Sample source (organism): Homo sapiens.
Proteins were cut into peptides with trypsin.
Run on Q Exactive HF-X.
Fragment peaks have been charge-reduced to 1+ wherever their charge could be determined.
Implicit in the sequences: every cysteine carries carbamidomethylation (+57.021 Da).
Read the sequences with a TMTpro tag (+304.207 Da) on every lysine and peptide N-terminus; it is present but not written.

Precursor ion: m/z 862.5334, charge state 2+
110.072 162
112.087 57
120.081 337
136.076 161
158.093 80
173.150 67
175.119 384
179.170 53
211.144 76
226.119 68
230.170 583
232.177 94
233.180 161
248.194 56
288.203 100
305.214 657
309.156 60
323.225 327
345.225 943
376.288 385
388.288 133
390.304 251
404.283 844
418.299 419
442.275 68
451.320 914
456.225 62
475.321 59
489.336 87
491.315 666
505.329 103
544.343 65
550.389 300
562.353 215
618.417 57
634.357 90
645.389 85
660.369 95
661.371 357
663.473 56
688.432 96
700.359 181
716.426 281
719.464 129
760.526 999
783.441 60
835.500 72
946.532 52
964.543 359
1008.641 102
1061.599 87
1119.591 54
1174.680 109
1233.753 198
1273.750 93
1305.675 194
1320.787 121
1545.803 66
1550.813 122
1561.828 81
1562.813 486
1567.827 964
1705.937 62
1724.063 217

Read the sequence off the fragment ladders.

In neutral form, the 2+ precursor at m/z 862.5334 has a mass of 1723.052 Da.

y series | from C-terminus | start H2O + H+ (19.018):
y1 451.320: +432.302 = K(+304.21)
y2 550.389: +99.069 = V
y3 663.473: +113.084 = L/I
y4 760.526: +97.053 = P
y6 1008.641: +248.115 = a gap consistent with F + T
y ion 1233.753: +225.112 = a gap consistent with P + Q
y ion 1320.787: +87.034 = S
Intact peptide (MH+) less the final y ion: 403.27 = V with the terminal +304.21

b ladder, starting at 1.007 for a proton, read from the N-terminus:
b1 404.283: +403.276 = V with the terminal +304.21
b2 491.315: +87.032 = S
b4 645.389: +154.074 = a gap consistent with G + P
b5 716.426: +71.037 = A
b7 964.543: +248.117 = a gap consistent with F + T
b8 1061.599: +97.056 = P
b9 1174.680: +113.081 = L/I
b10 1273.750: +99.070 = V
From the last b ion to the whole peptide (MH+, less water): 432.30 = K(+304.21)

These steps get as far as VS{154.074}A{248.117}PLVK, leaving the gaps open. L stands for leucine or isoleucine, which have the same mass.

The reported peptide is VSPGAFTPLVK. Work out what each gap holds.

The gap of 154.074 is PG, calculated 154.074.
The gap of 248.117 is FT, calculated 248.116.
Peptide mass: 1723.053 Da (calculated).

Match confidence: secure, 99%
Assigned peaks:
- 451.320: y1
- 550.389: y2
- 663.473: y3
- 760.526: y4
- 1008.641: y6
- 1233.753: y9
- 1320.787: y10
- 404.283: b1
- 491.315: b2
- 645.389: b4
- 716.426: b5
- 964.543: b7
- 1061.599: b8
- 1174.680: b9
- 1273.750: b10
- 946.532: b7-H2O
- 376.288: a1
- 688.432: a5
- 1724.063: prec
- 211.144: internal PL
- 226.119: internal PGA
- 120.081: imm(F)
- 305.214: intact tag